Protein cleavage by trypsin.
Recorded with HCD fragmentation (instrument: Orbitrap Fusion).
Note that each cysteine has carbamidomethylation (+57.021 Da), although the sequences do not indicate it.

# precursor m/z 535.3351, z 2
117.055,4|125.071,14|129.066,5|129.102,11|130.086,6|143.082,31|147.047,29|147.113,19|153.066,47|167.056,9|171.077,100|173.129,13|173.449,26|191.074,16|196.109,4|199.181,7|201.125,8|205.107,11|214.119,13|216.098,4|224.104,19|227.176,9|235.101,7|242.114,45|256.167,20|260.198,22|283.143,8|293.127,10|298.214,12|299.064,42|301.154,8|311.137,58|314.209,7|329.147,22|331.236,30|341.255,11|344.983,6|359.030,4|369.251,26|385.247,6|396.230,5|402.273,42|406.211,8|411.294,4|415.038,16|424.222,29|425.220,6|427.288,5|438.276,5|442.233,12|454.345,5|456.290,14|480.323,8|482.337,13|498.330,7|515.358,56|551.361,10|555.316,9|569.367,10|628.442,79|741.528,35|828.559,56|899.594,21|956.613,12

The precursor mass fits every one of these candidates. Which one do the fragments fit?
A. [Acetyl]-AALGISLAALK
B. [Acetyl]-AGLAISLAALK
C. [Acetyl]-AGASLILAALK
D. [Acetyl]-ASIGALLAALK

Answer: C ([Acetyl]-AGASLILAALK). Matching the b and y ions to the spectrum gives 7 for A, 9 for B, 15 for C and 9 for D.

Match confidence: 0.90
Peak labels: {"147.11": "y1", "260.20": "y2", "331.24": "y3", "402.27": "y4", "515.36": "y5", "628.44": "y6", "741.53": "y7", "828.56": "y8", "899.59": "y9", "956.61": "y10", "171.08": "b2", "242.11": "b3", "329.15": "b4", "442.23": "b5", "555.32": "b6", "129.10": "y1-H2O", "130.09": "y1-NH3", "314.21": "y3-NH3", "385.25": "y4-NH3", "498.33": "y5-NH3", "153.07": "b2-H2O", "224.10": "b3-H2O", "311.14": "b4-H2O", "424.22": "b5-H2O", "143.08": "a2", "214.12": "a3", "301.15": "a4", "129.07": "internal GA", "173.13": "internal SL-CO", "199.18": "internal LI-CO", "201.13": "internal SL", "216.10": "internal GAS", "227.18": "internal LI", "256.17": "internal LAA", "298.21": "internal ILA", "369.25": "internal ILAA"}